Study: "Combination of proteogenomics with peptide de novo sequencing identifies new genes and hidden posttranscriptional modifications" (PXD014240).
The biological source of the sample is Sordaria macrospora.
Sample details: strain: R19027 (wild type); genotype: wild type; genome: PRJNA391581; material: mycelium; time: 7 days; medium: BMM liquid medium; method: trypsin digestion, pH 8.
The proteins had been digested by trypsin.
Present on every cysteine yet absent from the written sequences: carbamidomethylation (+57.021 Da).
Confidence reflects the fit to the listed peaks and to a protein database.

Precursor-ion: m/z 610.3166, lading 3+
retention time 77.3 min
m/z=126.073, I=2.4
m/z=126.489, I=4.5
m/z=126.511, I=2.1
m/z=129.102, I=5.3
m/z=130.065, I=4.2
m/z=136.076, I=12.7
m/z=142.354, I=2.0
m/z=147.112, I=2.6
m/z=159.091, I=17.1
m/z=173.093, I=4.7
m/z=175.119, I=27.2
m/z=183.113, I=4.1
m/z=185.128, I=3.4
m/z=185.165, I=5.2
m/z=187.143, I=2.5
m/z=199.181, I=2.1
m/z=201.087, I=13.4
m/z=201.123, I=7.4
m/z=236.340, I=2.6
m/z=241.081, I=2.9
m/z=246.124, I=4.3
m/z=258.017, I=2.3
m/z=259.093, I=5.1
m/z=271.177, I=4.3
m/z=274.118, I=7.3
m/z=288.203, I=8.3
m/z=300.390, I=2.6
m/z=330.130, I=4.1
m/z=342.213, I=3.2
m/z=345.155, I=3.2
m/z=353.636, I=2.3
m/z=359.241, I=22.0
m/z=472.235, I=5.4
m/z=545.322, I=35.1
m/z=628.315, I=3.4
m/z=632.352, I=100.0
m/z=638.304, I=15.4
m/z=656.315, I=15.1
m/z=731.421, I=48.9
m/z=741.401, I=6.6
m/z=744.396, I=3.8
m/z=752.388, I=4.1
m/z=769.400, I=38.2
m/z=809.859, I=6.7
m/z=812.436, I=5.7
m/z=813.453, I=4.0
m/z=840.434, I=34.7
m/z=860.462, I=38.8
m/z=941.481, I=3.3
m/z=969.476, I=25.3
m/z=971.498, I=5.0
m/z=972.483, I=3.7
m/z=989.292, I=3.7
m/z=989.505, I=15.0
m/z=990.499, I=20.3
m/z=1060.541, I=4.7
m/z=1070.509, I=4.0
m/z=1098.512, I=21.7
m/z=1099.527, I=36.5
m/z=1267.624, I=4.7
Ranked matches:
1. ERWPSLAEEVSWALR [confident]
Modified residues: none | Chemical formula: C83H125N23O24 | Theoretical neutral mass: 1827.9268 Da | Error: +0.6 ppm | Bond coverage: 11 of 14 | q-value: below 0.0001 | Protein match: Uncharacterized protein (SMACR_03386, A0A8S8ZVD7) | Species: Sordaria macrospora
Labelled peaks:
159.091 → imm. W
173.093 → internal-AE-CO
175.119 → y1
183.113 → internal-SL-H2O
185.128 → internal-LA
201.087 → internal-AE
201.123 → internal-SL
241.081 → internal-EE-H2O
246.124 → internal-SW-CO
259.093 → internal-EE
271.177 → y2-NH3
274.118 → internal-SW
288.203 → y2
330.130 → internal-AEE
342.213 → y3-NH3
345.155 → internal-SWA
359.241 → y3
472.235 → b3
545.322 → y4
632.352 → y5
638.304 → b5-H2O
656.315 → b5
731.421 → y6
741.401 → a6
769.400 → b6
812.436 → a7
840.434 → b7
860.462 → y7
941.481 → a8
969.476 → b8
971.498 → y8-H2O
972.483 → y8-NH3
989.505 → y8
1060.541 → y9
1098.512 → b9